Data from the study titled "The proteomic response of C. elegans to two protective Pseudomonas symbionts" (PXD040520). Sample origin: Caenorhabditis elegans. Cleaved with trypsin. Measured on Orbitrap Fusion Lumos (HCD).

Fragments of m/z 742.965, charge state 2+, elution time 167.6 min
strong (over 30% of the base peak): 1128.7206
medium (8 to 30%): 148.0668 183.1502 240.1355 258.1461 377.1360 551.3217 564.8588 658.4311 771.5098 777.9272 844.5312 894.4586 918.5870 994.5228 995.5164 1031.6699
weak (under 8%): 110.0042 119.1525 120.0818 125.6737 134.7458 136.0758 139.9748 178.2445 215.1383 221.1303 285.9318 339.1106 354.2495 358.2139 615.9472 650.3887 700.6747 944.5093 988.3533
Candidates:
* GISVPLFISGLIIR (0.90)
Modifications: none
Formula: C71H121N17O17
Theoretical neutral mass: 1483.9126 Da
Bond coverage: 6 of 13
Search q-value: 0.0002
Source protein: TPR_REGION domain-containing protein (ttc-37, Q9BKR2)
Position in protein: 1014-1027
Taxon: Caenorhabditis elegans
Order not fixed by the main ion series: G1-S3, S9-R14
Fragment matches:
- y6, 658.4311
- y7, 771.5098
- y8, 918.5870
- y9, 1031.6699
- y10, 1128.7206
- y10++, 564.8588
- b3, 258.1461
- b3-H2O, 240.1355
- int(PLF), 358.2139
- immonium F, 120.0818